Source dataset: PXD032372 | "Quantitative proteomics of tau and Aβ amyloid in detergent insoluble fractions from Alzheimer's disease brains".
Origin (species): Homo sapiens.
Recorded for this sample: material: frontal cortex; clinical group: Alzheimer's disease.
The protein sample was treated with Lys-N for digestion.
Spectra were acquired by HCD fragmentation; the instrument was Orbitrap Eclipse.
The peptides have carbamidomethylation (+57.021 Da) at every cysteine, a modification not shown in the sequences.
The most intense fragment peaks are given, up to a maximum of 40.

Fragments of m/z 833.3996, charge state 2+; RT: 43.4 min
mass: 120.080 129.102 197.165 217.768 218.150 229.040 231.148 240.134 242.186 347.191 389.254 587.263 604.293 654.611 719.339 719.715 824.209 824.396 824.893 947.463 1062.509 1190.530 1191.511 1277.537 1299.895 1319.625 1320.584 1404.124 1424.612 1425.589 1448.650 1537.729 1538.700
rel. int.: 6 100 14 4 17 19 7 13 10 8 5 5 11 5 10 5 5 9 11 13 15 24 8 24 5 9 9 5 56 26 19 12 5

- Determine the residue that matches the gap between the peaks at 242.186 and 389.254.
  Observed difference: 147.068. Matching residue: phenylalanine (F). Residue mass: 147.068.

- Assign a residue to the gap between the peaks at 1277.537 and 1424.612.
  Peak-to-peak difference 147.075; matches phenylalanine (F), residue mass 147.068.

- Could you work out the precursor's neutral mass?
  1664.785 Da = 2 × (m/z − 1.00728).

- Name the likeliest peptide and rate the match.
  KIFSGGEDLDQEEKA [0.99]

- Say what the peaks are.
  120.080: imm. F | 218.150: y2 | 242.186: b2 | 347.191: y3 | 389.254: b3 | 587.263: y5-NH3 | 604.293: y5 | 824.396: p-H2O(2+) | 824.893: p-NH3(2+) | 1062.509: b10 | 1277.537: y12 | 1319.625: b12 | 1424.612: y13 | 1448.650: b13

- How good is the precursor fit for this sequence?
  With a calculated m/z of 833.4019, the error comes to -2.8 ppm.

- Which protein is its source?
  Uncharacterized protein KIAA0513 (KIAA0513, O60268), residues 105 to 119.

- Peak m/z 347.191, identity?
  The annotation at m/z 347.191 is y3, which stands for the last 3 residues (EKA), charge 1+.